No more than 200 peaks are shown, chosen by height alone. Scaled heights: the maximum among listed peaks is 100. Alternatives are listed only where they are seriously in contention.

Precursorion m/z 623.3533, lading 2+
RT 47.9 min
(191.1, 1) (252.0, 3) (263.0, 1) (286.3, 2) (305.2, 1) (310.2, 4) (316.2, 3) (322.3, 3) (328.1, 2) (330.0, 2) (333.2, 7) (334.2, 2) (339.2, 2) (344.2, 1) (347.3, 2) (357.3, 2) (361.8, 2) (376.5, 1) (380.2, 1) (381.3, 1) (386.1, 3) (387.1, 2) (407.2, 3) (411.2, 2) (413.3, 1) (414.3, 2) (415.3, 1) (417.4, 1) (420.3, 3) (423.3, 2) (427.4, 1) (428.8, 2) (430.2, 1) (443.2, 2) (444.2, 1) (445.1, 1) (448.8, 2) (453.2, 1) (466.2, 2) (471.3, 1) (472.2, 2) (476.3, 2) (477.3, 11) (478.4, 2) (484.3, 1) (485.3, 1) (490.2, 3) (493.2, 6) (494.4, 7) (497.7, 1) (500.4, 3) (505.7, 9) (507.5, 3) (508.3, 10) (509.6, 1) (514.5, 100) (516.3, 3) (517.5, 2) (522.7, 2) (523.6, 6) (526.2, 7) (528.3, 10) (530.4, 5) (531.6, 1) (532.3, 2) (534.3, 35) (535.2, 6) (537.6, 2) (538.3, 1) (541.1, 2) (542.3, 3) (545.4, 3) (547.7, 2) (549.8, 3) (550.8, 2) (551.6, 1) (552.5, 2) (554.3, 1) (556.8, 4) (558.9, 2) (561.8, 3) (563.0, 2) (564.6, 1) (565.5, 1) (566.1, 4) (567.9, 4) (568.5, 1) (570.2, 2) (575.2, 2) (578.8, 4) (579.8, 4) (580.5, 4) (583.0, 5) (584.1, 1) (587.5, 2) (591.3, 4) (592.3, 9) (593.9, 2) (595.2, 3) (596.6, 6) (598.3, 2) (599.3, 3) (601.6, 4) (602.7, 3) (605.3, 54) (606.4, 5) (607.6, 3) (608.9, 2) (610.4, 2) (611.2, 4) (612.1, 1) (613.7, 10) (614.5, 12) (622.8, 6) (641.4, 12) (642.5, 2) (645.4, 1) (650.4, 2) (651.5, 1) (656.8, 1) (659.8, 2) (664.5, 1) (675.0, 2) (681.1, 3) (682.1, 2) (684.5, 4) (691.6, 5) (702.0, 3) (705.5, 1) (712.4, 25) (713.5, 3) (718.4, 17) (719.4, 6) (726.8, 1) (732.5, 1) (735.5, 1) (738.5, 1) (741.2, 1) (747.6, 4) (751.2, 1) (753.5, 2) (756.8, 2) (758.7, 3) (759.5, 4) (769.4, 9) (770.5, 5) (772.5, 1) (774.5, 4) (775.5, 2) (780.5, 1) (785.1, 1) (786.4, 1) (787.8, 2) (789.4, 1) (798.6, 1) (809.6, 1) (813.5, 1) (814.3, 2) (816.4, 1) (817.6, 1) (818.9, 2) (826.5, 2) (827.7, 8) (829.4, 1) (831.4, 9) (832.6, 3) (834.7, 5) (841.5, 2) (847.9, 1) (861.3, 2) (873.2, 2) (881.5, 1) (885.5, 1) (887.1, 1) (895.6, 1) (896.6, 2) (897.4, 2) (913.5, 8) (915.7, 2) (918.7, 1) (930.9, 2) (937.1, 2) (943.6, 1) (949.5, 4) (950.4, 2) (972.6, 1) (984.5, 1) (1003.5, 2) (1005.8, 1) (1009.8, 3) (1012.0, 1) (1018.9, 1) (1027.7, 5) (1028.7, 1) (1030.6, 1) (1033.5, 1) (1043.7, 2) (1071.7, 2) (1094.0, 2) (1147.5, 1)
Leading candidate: FAPVILAGGSGTR
Match confidence: 99%
Next best: none
Chemical formula: C56H92N16O16
Cleavages seen: 9 of 12
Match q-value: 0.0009
Source protein: mannose-1-phosphate guanylyltransferase (HDF16_000587, A0A7W7Z9X2)
Location: 12-24
Precursor neutral mass: 1244.692 Da
Assignments: 333.2 = y3 | 420.3 = y4 | 477.3 = y5 | 478.4 = y5 isotope | 514.5 = y11 2+ | 516.3 = y6-H2O | 528.3 = b5 | 534.3 = y6 | 535.2 = y6 isotope | 605.3 = y7 | 606.4 = y7 isotope | 614.5 = parent-H2O 2+ | 641.4 = b6 | 642.5 = b6 isotope | 684.5 = a7 | 712.4 = b7 | 713.5 = b7 isotope | 718.4 = y8 | 719.4 = y8 isotope | 769.4 = b8 | 770.5 = b8 isotope | 826.5 = b9 | 831.4 = y9 | 832.6 = y9 isotope | 913.5 = b10 | 1071.7 = b12

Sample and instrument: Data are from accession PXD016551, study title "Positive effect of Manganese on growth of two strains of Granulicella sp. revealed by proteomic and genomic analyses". The sample originates from Granulicella sp. Sample conditions: strain: WH15; genome: CP042596; material: cells (cytosolic protein extract); time: day 4 of growth; medium: PSYL5 medium. The peptides result from digestion with trypsin. The measurements used LTQ Orbitrap Velos as the mass spectrometer and CID for fragmentation. Fragment tolerance: 0.5 m/z.